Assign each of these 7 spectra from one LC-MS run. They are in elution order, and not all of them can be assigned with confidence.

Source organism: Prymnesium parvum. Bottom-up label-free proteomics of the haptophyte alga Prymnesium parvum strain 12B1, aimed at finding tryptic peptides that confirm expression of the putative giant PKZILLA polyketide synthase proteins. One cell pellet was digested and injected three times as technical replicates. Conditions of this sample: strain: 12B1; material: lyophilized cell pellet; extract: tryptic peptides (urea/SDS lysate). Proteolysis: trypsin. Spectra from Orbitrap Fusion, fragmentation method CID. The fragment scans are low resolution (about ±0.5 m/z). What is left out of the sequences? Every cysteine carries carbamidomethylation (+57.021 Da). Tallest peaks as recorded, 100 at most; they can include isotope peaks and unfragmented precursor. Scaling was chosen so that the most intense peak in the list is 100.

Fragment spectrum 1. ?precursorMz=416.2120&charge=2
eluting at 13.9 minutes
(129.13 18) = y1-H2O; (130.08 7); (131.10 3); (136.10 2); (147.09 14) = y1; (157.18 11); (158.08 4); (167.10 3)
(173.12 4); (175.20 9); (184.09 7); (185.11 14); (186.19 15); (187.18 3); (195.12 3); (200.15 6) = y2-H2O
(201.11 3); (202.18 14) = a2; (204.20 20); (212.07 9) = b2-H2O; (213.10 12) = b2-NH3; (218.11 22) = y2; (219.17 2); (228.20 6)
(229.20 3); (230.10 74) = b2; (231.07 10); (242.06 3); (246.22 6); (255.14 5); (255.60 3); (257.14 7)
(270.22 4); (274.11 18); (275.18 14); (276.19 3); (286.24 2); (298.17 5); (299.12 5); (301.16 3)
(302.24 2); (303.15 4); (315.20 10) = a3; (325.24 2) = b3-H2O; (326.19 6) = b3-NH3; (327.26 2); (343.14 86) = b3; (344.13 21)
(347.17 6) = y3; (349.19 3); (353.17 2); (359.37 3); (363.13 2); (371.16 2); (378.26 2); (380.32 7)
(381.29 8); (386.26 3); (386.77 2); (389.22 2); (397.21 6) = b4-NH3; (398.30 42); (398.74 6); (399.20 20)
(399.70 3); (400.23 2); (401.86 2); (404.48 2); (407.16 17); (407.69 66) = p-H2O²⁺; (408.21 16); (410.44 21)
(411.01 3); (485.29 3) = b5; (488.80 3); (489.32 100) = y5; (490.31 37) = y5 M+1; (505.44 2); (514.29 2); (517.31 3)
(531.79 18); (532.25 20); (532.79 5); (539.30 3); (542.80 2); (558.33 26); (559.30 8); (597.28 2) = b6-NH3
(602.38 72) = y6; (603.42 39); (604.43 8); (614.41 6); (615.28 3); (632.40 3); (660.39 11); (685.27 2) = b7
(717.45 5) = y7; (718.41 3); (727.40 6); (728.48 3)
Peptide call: NDIAAEAK
How sure: strong, 90%
PTMs: none; Error: -4.7 ppm; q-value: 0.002; Precursor neutral mass: 830.409 Da; Stretches of unproven order: none

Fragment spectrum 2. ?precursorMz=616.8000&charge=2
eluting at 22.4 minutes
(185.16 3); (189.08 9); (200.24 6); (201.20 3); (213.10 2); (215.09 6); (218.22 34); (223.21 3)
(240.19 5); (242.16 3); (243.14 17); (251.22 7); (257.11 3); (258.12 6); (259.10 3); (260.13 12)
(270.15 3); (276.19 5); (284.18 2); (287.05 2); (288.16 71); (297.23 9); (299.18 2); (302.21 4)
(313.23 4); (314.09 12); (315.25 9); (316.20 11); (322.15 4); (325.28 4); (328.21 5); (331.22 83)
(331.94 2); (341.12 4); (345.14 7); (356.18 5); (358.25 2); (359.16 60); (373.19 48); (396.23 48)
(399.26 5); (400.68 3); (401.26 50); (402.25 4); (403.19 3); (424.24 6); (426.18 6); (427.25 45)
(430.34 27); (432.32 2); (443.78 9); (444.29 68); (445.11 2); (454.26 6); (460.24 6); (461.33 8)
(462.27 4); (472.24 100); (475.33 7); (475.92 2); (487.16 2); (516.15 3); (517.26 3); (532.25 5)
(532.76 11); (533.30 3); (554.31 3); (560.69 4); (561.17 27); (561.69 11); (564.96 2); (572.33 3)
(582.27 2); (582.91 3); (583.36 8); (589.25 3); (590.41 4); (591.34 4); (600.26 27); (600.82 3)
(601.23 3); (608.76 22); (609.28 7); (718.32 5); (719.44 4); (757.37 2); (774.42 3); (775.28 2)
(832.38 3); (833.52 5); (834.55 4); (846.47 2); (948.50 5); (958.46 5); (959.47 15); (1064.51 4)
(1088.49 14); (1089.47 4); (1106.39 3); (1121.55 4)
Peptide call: unknown
Precursor neutral mass: 1231.585 Da

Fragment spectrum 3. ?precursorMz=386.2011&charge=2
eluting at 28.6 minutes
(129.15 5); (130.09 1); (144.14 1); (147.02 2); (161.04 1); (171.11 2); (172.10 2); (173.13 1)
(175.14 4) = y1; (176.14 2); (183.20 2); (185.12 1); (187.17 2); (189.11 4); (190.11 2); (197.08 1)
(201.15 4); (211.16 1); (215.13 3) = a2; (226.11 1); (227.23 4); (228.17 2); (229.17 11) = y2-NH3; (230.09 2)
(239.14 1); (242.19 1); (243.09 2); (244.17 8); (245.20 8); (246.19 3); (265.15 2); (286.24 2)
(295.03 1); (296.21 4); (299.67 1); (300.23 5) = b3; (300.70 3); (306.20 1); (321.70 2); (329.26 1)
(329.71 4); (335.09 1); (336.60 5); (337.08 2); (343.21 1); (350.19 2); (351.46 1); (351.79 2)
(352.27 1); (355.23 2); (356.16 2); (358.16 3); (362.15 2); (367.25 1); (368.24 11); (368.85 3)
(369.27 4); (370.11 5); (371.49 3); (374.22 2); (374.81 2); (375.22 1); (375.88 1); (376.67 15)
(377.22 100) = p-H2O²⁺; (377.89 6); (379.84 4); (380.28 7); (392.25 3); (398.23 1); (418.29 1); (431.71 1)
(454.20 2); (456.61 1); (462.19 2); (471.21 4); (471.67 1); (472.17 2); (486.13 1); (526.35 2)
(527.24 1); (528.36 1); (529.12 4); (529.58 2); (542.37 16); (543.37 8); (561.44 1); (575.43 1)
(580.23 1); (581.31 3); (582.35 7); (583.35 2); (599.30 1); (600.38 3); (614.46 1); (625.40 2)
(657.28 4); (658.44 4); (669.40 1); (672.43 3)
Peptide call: LEGEPAR
How sure: weak, 55%
Lower-ranked matches: ELGPAER - very weak, 5%; other - weak, 40%
More than one sequence is compatible with the scan.
Precursor neutral mass: 770.388 Da

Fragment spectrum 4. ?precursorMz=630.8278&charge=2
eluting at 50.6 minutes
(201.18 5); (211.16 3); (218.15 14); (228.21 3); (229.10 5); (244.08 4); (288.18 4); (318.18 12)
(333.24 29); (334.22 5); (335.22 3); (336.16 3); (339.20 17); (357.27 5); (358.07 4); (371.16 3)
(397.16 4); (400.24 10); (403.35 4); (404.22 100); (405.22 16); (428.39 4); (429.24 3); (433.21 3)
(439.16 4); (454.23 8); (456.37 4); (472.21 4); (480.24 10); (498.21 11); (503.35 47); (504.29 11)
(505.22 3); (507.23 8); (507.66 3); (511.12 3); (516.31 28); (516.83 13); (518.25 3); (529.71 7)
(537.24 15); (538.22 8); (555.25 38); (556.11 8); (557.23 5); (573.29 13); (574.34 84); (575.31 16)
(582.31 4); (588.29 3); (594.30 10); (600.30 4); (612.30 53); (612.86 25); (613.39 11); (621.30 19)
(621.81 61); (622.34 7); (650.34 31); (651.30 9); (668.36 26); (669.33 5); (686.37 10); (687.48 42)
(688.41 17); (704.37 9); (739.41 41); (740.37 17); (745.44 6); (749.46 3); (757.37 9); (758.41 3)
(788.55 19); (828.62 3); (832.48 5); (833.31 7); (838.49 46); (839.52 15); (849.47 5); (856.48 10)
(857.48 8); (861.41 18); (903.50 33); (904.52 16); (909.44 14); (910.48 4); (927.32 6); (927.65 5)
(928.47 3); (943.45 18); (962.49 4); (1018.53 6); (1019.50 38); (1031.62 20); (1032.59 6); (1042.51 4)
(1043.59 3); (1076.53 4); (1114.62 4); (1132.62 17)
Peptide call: unassigned
Precursor neutral mass: 1259.641 Da

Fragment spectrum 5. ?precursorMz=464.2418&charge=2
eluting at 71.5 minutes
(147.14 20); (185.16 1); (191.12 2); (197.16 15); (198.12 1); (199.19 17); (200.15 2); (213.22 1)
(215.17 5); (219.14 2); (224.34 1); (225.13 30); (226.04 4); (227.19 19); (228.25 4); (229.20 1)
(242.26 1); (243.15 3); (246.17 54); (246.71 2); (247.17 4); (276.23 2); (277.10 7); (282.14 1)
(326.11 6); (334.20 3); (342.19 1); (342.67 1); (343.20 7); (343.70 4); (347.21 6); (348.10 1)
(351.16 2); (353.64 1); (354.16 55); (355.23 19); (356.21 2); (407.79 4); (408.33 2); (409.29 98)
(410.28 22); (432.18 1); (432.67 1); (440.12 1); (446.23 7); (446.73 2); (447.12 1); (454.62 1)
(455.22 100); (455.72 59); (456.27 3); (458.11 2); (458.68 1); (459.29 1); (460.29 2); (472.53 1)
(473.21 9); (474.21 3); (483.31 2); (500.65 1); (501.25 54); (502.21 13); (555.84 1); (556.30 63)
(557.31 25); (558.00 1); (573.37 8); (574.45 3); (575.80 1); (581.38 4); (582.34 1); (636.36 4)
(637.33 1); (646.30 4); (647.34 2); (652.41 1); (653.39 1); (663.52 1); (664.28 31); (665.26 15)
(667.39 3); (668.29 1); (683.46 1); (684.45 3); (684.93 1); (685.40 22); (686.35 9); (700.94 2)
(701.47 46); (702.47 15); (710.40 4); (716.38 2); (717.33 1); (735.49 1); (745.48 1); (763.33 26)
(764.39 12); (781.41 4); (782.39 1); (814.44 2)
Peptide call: unknown
Precursor neutral mass: 926.469 Da

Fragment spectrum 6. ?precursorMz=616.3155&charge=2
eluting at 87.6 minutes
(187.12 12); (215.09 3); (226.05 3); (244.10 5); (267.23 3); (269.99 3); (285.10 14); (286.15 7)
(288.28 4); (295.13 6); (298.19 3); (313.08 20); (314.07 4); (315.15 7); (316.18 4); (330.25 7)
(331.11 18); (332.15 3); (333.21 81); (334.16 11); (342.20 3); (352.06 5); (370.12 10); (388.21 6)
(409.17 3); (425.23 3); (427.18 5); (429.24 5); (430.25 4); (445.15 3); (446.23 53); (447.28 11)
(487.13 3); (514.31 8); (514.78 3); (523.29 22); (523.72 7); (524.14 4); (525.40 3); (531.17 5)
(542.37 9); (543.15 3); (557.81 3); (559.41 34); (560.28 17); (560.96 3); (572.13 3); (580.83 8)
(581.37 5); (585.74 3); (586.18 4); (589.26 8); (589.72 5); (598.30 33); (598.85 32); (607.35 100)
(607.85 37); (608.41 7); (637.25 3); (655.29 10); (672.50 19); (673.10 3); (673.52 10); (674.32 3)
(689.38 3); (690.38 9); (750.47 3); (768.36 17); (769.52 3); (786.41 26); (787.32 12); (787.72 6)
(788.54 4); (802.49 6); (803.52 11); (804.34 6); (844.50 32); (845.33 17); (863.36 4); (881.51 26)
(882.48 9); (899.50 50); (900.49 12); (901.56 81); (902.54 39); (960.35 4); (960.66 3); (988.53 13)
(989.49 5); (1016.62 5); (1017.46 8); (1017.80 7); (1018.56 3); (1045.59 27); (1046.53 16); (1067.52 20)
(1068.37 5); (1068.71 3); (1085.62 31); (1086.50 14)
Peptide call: no peptide assigned
Precursor neutral mass: 1230.616 Da

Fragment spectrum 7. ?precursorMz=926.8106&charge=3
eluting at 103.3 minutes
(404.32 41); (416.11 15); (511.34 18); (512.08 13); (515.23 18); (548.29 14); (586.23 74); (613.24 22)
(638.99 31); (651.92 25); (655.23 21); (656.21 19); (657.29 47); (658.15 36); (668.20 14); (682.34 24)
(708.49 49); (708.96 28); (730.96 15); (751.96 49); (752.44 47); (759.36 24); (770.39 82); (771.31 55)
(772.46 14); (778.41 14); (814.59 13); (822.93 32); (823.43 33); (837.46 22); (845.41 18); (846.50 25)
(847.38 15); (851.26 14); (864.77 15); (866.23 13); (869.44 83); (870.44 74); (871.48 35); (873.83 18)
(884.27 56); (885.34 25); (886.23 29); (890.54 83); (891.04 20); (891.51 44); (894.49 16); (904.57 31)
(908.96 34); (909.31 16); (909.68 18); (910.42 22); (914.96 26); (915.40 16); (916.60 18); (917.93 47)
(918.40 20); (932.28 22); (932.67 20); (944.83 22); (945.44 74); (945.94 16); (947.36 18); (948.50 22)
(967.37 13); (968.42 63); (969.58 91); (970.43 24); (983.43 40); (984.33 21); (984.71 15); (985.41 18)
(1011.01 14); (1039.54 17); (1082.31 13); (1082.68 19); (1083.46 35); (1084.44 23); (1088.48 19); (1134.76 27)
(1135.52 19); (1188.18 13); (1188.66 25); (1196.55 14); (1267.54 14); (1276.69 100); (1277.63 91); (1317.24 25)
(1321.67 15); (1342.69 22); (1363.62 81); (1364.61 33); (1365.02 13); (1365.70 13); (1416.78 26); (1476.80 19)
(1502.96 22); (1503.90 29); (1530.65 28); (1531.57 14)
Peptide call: unidentified
Precursor neutral mass: 2777.410 Da